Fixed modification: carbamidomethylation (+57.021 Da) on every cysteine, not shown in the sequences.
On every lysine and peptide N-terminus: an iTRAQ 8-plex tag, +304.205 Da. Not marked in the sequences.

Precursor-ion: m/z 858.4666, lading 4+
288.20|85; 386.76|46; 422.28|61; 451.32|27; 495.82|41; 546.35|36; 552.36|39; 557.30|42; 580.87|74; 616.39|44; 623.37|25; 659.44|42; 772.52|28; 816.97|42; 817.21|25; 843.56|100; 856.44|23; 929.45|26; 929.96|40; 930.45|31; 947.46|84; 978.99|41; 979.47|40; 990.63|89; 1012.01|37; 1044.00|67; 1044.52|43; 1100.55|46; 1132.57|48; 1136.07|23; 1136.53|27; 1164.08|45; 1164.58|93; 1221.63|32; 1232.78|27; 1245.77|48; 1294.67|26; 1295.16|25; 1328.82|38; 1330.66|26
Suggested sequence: LQLLAFIGALEVFVM[+15.9949]RDFVGGEFPGDLR isolated at M+1 (0.85)
Elemental formula: C153[13C]7H249N38[15N]O42S | Calculated mass: 3428.8473 Da | Matched intensity: 42% | Protein's organism: Phaeodactylum tricornutum | Observed mass: 3429.837 Da (M+1 peak) | Order not shown by the fragments: L1-Q2, G8-E11, F13-V19, G20-F23, P24-D26, L27-R28
Ion assignments: 288.20: y2 +LR, 557.30: y5 +PGD, 947.46: y9, 929.45: y16^2+, 978.99: y17^2+ +V, 1164.08: y21^2+, 546.35: b2 +LQ, 659.44: b3 +L, 772.52: b4 +L, 843.56: b5 +A, 990.63: b6 +F, 929.96: y16^2+ isotope, 1164.58: y21^2+ isotope

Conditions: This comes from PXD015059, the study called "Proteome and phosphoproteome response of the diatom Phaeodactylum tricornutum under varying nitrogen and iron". Sampled organism(s): Phaeodactylum tricornutum. Conditions of this sample: material: cells. enzyme=trypsin. Spectra were acquired on LTQ Orbitrap Velos.